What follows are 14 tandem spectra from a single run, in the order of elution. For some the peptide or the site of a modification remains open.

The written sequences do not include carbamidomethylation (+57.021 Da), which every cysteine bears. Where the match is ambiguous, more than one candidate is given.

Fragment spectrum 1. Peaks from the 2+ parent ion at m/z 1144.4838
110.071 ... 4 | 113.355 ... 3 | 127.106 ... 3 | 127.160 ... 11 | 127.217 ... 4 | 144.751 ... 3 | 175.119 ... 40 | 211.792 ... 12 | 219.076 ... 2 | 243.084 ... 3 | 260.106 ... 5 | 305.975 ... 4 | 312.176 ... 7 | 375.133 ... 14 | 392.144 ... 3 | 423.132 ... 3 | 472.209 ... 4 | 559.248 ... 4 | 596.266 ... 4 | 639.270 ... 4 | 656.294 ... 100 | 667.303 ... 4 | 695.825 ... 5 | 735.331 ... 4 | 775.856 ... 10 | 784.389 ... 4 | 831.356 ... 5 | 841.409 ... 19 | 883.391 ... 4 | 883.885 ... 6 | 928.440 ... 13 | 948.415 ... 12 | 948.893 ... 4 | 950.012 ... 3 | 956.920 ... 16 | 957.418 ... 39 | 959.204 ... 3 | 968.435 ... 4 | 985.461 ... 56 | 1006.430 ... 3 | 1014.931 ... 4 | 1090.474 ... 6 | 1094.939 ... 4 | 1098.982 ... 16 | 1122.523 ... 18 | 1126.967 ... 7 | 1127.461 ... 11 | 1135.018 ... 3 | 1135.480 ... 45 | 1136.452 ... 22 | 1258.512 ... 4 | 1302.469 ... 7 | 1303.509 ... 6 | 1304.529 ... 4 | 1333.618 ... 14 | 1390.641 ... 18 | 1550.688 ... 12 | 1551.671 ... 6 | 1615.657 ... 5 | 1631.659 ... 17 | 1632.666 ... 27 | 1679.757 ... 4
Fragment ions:
175.119	y(1)
312.176	y(2)
472.209	y(3)
559.248	y(4)
656.294	y(5)
784.389	y(6)
841.409	y(7)
928.440	y(8)
985.461	y(9)
1122.523	y(10)
1333.618	y(12)
1390.641	y(13)
695.825	y(13)^2
1550.688	y(14)
883.391	y(16)^2
956.920	y(17)^2
260.106	b(2)
375.133	b(3)
1631.659	b(15)
639.270	y(5)-NH3
968.435	y(9)-NH3
831.356	y(15)-NH3^2
948.415	y(17)-NH3^2
1135.480	prec-NH3^2
423.132	int(CDF)
110.071	immonium H
883.885	y(16)^2 isotope
957.418	y(17)^2 isotope
1632.666	b(15) isotope
Assignment: VCDFSQCGPNHGSGKPSCHR with an M+1 precursor [95%]; else VCDFSQ[+0.9840]CGPNHGSGKPSCHR [5%]
Chemical formula: C91H139N33O31S3 | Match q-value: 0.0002 | From protein: Exosporium cysteine rich protein (CdeC, Q18AS2) | Protein positions: 386-405 | Organism: Clostridioides difficile | Precursor neutral mass: 2286.953 Da (M+1 peak)

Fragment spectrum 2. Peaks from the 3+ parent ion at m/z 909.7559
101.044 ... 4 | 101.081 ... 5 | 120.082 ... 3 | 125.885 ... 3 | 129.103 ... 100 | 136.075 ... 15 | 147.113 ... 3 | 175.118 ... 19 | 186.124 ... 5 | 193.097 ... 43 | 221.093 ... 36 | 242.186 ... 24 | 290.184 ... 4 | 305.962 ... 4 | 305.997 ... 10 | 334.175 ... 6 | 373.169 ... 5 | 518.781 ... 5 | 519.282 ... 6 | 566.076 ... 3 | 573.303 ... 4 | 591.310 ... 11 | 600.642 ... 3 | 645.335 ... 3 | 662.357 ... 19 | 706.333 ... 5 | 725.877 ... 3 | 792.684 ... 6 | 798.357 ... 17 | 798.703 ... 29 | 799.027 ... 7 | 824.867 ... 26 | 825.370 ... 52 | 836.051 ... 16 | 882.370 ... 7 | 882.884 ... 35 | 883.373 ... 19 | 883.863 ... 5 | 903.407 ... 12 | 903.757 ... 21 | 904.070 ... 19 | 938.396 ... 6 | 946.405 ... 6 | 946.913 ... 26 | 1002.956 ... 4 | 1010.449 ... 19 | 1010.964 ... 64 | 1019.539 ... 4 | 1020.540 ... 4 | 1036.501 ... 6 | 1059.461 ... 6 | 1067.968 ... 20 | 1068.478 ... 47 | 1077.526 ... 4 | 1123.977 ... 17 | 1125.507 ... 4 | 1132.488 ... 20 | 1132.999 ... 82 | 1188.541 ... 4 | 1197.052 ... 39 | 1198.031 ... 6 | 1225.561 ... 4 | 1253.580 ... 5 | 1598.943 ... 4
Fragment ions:
175.118	y(1)
662.357	y(5)
518.781	y(8)^2
824.867	y(12)^2
882.370	y(13)^2
946.405	y(14)^2
1010.449	y(15)^2
1067.968	y(16)^2
1132.488	y(17)^2
221.093	b(2)
334.175	b(3)
591.310	b(5)
706.333	b(6)
1077.526	b(9)
645.335	y(5)-NH3
1019.539	y(8)-NH3
1059.461	y(16)-NH3^2
1123.977	y(17)-NH3^2
573.303	b(5)-H2O
193.097	a(2)
903.407	prec-NH3^3
373.169	int(KED)
120.082	immonium F
136.075	immonium Y
519.282	y(8)^2 isotope
825.370	y(12)^2 isotope
946.913	y(14)^2 isotope
1020.540	y(8)-NH3 isotope
1068.478	y(16)^2 isotope
1132.999	y(17)^2 isotope
Assignment: GYLKEDKQDYCCEFARPYINR with an M+2 precursor [99%]
Chemical formula: C119H177N33O37S2 | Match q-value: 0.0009 | From protein: Spore coat associated protein JA (CotJA) (CD630_05960, Q189D6) | Protein positions: 2-22 | Organism: Clostridioides difficile | Precursor neutral mass: 2726.246 Da (M+2 peak)

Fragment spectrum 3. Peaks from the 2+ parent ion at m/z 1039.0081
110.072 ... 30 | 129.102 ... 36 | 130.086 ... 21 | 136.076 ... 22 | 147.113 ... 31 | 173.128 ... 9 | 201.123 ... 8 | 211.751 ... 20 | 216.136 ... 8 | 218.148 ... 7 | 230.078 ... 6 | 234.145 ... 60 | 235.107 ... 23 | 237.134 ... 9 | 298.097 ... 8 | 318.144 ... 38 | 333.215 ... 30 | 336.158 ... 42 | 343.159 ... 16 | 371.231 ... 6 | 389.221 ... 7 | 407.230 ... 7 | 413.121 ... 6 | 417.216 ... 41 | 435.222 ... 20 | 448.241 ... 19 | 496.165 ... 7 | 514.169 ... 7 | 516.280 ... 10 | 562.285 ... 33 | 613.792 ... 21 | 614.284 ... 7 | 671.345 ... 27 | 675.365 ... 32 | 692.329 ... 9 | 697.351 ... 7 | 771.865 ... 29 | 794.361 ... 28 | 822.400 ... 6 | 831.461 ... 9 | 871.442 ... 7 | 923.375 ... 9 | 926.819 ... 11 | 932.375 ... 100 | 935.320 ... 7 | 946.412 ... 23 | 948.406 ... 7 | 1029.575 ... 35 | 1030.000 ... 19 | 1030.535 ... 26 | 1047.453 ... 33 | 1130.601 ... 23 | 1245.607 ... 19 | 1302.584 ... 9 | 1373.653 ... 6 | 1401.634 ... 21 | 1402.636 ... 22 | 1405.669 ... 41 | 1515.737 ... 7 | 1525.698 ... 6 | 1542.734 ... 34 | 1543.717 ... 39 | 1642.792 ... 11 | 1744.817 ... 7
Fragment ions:
147.113	y(1)
234.145	y(2)
333.215	y(3)
448.241	y(4)
562.285	y(5)
675.365	y(6)
831.461	y(8)
1029.575	y(10)
1130.601	y(11)
1245.607	y(12)
1405.669	y(13)
1542.734	y(14)
771.865	y(14)^2
235.107	b(2)
336.158	b(3)
435.222	b(4)
671.345	b(6)
946.412	b(8)
1047.453	b(9)
1302.584	b(12)
1401.634	b(13)
129.102	y(1)-H2O
130.086	y(1)-NH3
216.136	y(2)-H2O
1525.698	y(14)-NH3
318.144	b(3)-H2O
417.216	b(4)-H2O
516.280	b(5)-H2O
614.284	b(11)-H2O^2
692.329	b(13)-H2O^2
407.230	a(4)
1373.653	a(13)
1030.000	prec-NH3^2
173.128	int(TV-CO)
201.123	int(TV)
230.078	int(ND)
237.134	int(VH)
298.097	int(HC)
343.159	int(LND)
371.231	int(ATVV)
413.121	int(HCD)
514.169	int(HCDT)
110.072	immonium H
136.076	immonium Y
1402.636	b(13) isotope
Assignment: YATVVHCDTPTGVLNDVSK with an M+1 precursor [99%]
Chemical formula: C89H142N24O31S | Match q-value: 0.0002 | From protein: Aminotransferase, alanine--glyoxylate transaminase (CD630_25320, Q182L9) | Protein positions: 132-150 | Organism: Clostridioides difficile | Precursor neutral mass: 2076.002 Da (M+1 peak)

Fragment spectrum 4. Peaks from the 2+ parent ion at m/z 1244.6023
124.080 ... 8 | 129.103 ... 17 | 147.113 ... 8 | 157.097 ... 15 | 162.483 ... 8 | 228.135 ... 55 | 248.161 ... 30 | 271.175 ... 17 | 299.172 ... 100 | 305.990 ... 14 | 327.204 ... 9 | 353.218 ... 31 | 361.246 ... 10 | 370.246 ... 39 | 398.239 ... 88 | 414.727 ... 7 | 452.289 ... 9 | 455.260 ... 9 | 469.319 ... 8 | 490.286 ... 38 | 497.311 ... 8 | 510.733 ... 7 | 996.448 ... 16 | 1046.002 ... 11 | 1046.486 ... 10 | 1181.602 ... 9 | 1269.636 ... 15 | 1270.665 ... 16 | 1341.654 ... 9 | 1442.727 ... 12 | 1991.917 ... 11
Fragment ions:
147.113	y(1)
248.161	y(2)
361.246	y(3)
490.286	y(4)
1269.636	y(12)
157.097	b(2)
228.135	b(3)
299.172	b(4)
398.239	b(5)
497.311	b(6)
1046.486	b(11)
129.103	a(2)
271.175	a(4)
370.246	a(5)
327.204	int(AVVG)
Assignment: GVAAVVGCSNMTAGGHDVNTVELTK with an M+1 precursor [70%]; else GVAAVVGCSNMTAGGHDVN[+0.9840]TVELTK [15%]; else GVAAVVGCSN[+0.9840]MTAGGHDVNTVELTK [5%]
From protein: Carbon monoxide dehydrogenase (cooS, Q18CR1) | Protein positions: 439-463 | Organism: Clostridioides difficile | Precursor neutral mass: 2487.190 Da (M+1 peak)

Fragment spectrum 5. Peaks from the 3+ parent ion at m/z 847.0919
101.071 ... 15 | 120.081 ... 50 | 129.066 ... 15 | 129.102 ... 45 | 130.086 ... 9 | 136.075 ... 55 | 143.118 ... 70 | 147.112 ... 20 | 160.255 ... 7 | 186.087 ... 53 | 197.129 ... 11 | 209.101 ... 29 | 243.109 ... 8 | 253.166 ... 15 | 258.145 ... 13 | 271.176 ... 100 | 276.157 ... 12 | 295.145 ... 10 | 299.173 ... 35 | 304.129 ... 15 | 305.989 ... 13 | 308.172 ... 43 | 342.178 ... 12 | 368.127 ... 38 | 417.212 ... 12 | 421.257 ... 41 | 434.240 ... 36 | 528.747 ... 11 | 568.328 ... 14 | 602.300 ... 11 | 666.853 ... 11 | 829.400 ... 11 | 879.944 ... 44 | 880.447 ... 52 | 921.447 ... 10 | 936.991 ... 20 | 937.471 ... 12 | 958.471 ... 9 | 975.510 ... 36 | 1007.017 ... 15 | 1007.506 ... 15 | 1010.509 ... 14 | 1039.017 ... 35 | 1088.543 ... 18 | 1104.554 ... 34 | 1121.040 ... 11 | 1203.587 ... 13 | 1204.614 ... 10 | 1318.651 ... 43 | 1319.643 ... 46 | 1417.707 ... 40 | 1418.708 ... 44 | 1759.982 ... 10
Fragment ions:
147.112	y(1)
276.157	y(2)
975.510	y(8)
1104.554	y(9)
1318.651	y(11)
1417.707	y(12)
879.944	y(16)^2
129.066	b(2)
186.087	b(3)
299.173	b(4)
129.102	y(1)-H2O
130.086	y(1)-NH3
258.145	y(2)-H2O
958.471	y(8)-NH3
101.071	a(2)
271.176	a(4)
243.109	int(GGQ)
342.178	int(GGQV)
368.127	int(YGM[+15.9949])
136.075	immonium Y
880.447	y(16)^2 isotope
1319.643	y(11) isotope
1418.708	y(12) isotope
Assignment: GAGIYGM[+15.9949]IGGQVVDVESENKQIEK with an M+2 precursor [65%]; else GAGIYGM[+15.9949]IGGQ[+0.9840]VVDVESENKQIEK with an M+1 precursor [25%]
From protein: Farnesyl diphosphate synthase (ispA, Q18B64) | Protein positions: 148-171 | Organism: Clostridioides difficile | Precursor neutral mass: 2538.254 Da (M+2 peak)

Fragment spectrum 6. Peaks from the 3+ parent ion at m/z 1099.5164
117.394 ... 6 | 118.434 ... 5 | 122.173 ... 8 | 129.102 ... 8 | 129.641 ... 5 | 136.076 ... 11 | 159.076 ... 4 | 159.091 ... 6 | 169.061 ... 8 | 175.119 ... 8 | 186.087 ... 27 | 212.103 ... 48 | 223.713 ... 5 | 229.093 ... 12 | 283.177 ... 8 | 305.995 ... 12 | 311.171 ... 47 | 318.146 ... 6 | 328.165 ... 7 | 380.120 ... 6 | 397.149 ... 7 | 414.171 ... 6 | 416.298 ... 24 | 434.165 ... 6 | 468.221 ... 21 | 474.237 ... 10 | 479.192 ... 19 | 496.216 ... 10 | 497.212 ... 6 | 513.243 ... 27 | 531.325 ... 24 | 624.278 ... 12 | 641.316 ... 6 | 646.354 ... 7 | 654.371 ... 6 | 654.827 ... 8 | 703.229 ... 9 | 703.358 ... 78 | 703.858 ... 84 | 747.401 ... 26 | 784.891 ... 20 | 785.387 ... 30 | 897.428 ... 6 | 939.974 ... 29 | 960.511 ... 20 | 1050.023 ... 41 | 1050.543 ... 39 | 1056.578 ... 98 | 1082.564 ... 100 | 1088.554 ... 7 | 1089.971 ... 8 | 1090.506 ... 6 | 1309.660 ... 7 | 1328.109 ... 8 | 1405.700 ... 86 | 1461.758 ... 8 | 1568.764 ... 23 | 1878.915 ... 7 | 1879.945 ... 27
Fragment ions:
175.119	y(1)
416.298	y(3)
531.325	y(4)
646.354	y(5)
747.401	y(6)
960.511	y(8)
1088.554	y(9)
654.827	y(11)^2
1405.700	y(12)
703.358	y(12)^2
1568.764	y(13)
784.891	y(13)^2
1878.915	y(16)
939.974	y(16)^2
186.087	b(2)
414.171	b(4)
513.243	b(5)
169.061	b(2)-NH3
397.149	b(4)-NH3
496.216	b(5)-NH3
624.278	b(6)-NH3
311.171	int(PNV)
318.146	int(YPG)
474.237	int(PNVY)
136.076	immonium Y
703.858	y(12)^2 isotope
785.387	y(13)^2 isotope
Assignment: GQNNVQGACDMGALPNVYPGYQNVTDDKIR with an M+2 precursor [90%]
Chemical formula: C138H216N42O48S2 | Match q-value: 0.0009 | From protein: Formate dehydrogenase-H (Selenocysteine) (fdhF, Q180G2) | Protein positions: 333-362 | Organism: Clostridioides difficile | Precursor neutral mass: 3295.527 Da (M+2 peak)

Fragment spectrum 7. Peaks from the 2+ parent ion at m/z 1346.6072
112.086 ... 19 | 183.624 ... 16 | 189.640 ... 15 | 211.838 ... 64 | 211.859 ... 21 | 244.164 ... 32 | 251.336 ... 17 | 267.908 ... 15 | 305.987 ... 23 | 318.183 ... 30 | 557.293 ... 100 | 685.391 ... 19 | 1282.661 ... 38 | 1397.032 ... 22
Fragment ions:
244.164	y(2)
557.293	y(5)
685.391	y(6)
318.183	b(3)
Assignment: FGIMNTNEDSSIYEFEEKPSEPK with an M+1 precursor [40%]; else FGIMN[+0.9840]TNEDSSIYEFEEKPSEPK [10%]; else FGIMNTN[+0.9840]EDSSIYEFEEKPSEPK [10%]; else something else [40%]
Precursor neutral mass: 2691.200 Da (M+1 peak)

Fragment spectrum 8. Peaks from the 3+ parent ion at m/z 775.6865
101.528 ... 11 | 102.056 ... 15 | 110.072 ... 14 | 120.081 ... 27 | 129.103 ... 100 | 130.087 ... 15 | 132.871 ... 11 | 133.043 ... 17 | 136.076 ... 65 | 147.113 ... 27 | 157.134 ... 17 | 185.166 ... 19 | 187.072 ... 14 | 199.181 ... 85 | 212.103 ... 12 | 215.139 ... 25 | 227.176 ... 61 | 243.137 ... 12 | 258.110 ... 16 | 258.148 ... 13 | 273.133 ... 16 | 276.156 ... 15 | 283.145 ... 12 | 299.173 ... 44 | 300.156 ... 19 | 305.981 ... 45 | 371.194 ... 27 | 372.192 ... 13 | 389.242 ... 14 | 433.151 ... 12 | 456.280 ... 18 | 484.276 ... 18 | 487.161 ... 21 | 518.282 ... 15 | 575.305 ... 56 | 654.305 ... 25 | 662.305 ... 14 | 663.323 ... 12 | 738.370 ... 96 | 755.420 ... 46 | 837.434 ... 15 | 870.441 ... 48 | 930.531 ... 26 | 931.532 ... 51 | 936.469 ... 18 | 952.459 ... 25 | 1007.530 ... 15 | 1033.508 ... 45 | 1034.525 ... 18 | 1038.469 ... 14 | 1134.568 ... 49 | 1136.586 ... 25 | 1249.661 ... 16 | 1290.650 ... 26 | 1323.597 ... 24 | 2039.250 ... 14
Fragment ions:
147.113	y(1)
276.156	y(2)
389.242	y(3)
518.282	y(4)
575.305	y(5)
738.370	y(6)
837.434	y(7)
952.459	y(8)
1323.597	y(11)
662.305	y(11)^2
227.176	b(2)
484.276	b(5)
129.103	y(1)-H2O
130.087	y(1)-NH3
258.148	y(2)-H2O
199.181	a(2)
456.280	a(5)
258.110	int(ADA)
300.156	int(LAD)
371.194	int(LADA)
487.161	int(CDPN)
102.056	immonium E
133.043	immonium C(cam)
136.076	immonium Y
Assignment: ILADALECDPNCDVYGELEK with an M+1 precursor [99%]
Chemical formula: C98H154N24O37S2 | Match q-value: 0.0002 | From protein: 4-hydroxybutyrate dehydrogenase (4-hydroxybutanoate:NAD+ oxidoreductase) (4hbD, Q185L3) | Protein positions: 297-316 | Organism: Clostridioides difficile | Precursor neutral mass: 2324.038 Da (M+1 peak)

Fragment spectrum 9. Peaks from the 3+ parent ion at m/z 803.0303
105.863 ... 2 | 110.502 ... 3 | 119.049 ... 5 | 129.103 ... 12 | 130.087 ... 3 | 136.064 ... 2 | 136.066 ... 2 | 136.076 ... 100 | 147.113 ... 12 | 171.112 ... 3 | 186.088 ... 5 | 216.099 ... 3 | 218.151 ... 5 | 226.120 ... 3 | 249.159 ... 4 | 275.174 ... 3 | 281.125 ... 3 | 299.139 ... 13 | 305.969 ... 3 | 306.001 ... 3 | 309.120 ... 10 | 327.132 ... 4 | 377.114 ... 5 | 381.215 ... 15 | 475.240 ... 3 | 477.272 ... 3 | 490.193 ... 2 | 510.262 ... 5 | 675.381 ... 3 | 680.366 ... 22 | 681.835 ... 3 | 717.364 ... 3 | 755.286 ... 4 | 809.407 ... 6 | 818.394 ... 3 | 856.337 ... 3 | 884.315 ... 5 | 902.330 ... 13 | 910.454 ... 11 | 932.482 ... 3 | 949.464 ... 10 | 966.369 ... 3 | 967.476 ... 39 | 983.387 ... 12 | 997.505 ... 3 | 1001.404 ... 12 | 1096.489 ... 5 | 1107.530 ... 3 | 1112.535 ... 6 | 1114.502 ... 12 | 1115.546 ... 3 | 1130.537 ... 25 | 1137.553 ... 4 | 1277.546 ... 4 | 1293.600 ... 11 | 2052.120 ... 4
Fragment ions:
147.113	y(1)
218.151	y(2)
381.215	y(3)
510.262	y(4)
680.366	y(6)
809.407	y(7)
910.454	y(8)
967.476	y(9)
1130.537	y(10)
1293.600	y(11)
327.132	b(4)
902.330	b(9)
1001.404	b(10)
1114.502	b(11)
1277.546	b(12)
129.103	y(1)-H2O
130.087	y(1)-NH3
949.464	y(9)-H2O
475.240	y(9)-H2O^2
1112.535	y(10)-H2O
309.120	b(4)-H2O
755.286	b(8)-H2O
884.315	b(9)-H2O
983.387	b(10)-H2O
1096.489	b(11)-H2O
299.139	a(4)
171.112	int(GL)
136.076	immonium Y
Assignment: AD[-18.0106]GTQCGTEVLYYGTEGLEYAK [75%]; else ADGT[-18.0106]QCGTEVLYYGTEGLEYAK [10%]; else something else [15%]
From protein: N-acetylmuramoyl-L-alanine amidase (BN1095_330204, A0A031WIX5) | Protein positions: 88-109 | Organism: Clostridioides difficile | Precursor neutral mass: 2406.069 Da

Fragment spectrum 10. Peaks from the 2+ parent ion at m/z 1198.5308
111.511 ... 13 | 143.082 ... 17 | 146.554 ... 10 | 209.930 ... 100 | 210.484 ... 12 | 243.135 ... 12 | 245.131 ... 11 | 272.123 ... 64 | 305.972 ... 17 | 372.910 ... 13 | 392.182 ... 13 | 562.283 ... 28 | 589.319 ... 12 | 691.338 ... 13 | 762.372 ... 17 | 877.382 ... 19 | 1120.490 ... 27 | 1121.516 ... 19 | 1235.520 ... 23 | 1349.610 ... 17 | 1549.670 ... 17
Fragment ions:
562.283	y(5)
762.372	y(7)
877.382	y(8)
1120.490	y(10)
1235.520	y(11)
143.082	b(2)
272.123	b(3)
243.135	int(EL)
Assignment: AAELEGEFAELDGWDAETNAEK with an M+1 precursor [90%]
Chemical formula: C103H151N25O41 | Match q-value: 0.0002 | From protein: ABC-type transport system, ATP-binding protein (CD630_20680, Q188D7) | Protein positions: 116-137 | Organism: Clostridioides difficile | Precursor neutral mass: 2395.047 Da (M+1 peak)

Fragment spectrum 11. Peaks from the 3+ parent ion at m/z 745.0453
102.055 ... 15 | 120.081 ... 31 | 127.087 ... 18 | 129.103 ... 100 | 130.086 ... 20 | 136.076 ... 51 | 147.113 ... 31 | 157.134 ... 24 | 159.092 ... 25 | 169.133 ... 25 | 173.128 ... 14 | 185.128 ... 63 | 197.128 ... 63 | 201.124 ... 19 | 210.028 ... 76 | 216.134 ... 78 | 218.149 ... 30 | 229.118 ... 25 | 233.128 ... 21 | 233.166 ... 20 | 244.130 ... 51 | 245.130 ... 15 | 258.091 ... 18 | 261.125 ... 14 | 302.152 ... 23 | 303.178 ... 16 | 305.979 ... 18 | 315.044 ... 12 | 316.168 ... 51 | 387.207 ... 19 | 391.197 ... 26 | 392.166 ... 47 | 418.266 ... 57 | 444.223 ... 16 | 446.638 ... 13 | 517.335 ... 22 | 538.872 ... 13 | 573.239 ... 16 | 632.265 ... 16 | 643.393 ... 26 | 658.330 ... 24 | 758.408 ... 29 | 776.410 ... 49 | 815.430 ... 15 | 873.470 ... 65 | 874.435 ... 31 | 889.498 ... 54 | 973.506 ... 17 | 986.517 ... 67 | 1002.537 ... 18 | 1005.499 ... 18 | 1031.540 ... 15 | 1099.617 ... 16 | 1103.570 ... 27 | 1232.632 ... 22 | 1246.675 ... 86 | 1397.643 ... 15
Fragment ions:
147.113	y(1)
218.149	y(2)
418.266	y(4)
517.335	y(5)
1002.537	y(9)
1232.632	y(11)
185.128	b(2)
316.168	b(3)
129.103	y(1)-H2O
130.086	y(1)-NH3
201.124	y(2)-NH3
157.134	a(2)
102.055	immonium E
Assignment: IAMIAGPCSVETEDQIVSIAK with an M+1 precursor [90%]
Chemical formula: C95H162N24O33S2 | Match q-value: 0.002 | From protein: 3-deoxy-D-arabino-heptulosonate 7-phosphate synthase (aroF1, Q187E1) | Protein positions: 95-115 | Organism: Clostridioides difficile | Precursor neutral mass: 2232.114 Da (M+1 peak)

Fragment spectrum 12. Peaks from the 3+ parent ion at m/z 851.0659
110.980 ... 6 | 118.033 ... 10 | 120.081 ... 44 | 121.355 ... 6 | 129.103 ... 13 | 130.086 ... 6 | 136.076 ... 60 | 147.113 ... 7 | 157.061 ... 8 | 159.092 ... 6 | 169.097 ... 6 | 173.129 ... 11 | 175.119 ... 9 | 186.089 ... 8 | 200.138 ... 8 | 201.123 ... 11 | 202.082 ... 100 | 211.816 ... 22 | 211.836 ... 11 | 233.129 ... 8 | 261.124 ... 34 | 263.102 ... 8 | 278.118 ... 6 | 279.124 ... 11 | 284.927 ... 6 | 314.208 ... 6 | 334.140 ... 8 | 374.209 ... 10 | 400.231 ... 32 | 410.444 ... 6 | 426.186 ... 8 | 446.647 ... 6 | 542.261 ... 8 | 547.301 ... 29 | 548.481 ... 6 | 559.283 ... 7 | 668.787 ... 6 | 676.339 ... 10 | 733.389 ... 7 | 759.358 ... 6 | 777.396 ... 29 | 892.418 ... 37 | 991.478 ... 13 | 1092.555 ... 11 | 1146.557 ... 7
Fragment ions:
175.119	y(1)
400.231	y(3)
547.301	y(4)
676.339	y(5)
777.396	y(6)
892.418	y(7)
991.478	y(8)
202.082	b(2)
173.129	int(TV-CO)
186.089	int(AN)
201.123	int(TV)
233.129	int(PY-CO)
261.124	int(PY)
374.209	int(IPY)
120.081	immonium F
136.076	immonium Y
Assignment: SNIPYLANYCFNTVDTEFPQR with an M+2 precursor [90%]
Chemical formula: C114H165N29O36S | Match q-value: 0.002 | From protein: Aconitate hydratase (Citrate hydro-lyase) (acnB, Q18A28) | Protein positions: 494-514 | Organism: Clostridioides difficile | Precursor neutral mass: 2550.176 Da (M+2 peak)

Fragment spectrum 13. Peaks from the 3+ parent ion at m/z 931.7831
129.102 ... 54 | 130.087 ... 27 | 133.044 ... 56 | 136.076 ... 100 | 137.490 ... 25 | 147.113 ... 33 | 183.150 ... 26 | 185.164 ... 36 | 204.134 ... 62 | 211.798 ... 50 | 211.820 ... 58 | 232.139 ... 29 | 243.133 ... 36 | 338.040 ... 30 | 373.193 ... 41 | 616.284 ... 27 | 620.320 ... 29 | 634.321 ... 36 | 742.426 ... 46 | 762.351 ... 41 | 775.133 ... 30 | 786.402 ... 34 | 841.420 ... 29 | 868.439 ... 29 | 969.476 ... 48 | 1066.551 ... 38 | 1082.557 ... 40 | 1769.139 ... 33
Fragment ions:
147.113	y(1)
204.134	y(2)
634.321	y(6)
868.439	y(8)
969.476	y(9)
1082.557	y(10)
373.193	b(3)
762.351	b(8)
129.102	y(1)-H2O
130.087	y(1)-NH3
185.164	a(2)
243.133	int(LE)
133.044	immonium C(cam)
136.076	immonium Y
Assignment: VICAGFGGQGVMSM[+15.9949]GQLLTYAGMLEGK with an M+2 precursor [45%]; else VICAGFGGQGVM[+15.9949]SMGQLLTYAGMLEGK with an M+2 precursor [40%]
From protein: Ferredoxin/flavodoxin oxidoreductase,gamma subunit (CD630_01180, Q18CK6) | Protein positions: 6-32 | Organism: Clostridioides difficile | Precursor neutral mass: 2792.327 Da (M+2 peak)

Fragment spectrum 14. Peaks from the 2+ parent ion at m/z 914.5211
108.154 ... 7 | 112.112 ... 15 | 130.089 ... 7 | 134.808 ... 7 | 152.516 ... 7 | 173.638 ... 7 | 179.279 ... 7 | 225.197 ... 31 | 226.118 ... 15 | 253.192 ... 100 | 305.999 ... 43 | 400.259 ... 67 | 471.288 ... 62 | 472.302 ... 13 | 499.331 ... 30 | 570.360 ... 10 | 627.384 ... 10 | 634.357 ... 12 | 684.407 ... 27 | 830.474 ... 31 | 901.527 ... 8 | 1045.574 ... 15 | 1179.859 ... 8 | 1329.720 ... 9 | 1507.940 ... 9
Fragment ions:
471.288	y(4)
634.357	y(5)
830.474	y(7)
901.527	y(8)
1045.574	y(10)
1329.720	y(14)
253.192	b(2)
400.259	b(3)
499.331	b(4)
570.360	b(5)
627.384	b(6)
684.407	b(7)
130.089	y(1)-NH3
112.112	a(1)
225.197	a(2)
226.118	int(PQ)
Assignment: [+26.0157]-ILFVAGGVGSAPVYPQVK [90%]
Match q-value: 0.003 | From protein: Ferredoxin--NADP(+) reductase subunit alpha (CD630_15360, Q18C55) | Protein positions: 109-126 | Organism: Clostridioides difficile | Precursor neutral mass: 1827.028 Da

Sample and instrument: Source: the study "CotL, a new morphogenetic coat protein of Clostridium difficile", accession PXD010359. The sample is from Clostridioides difficile 630. Recorded for this sample: strain: 630; material: spores; extract: total spore proteins, urea 8 M. Cleavage enzyme: trypsin. Data were collected with HCD fragmentation on Q Exactive HF.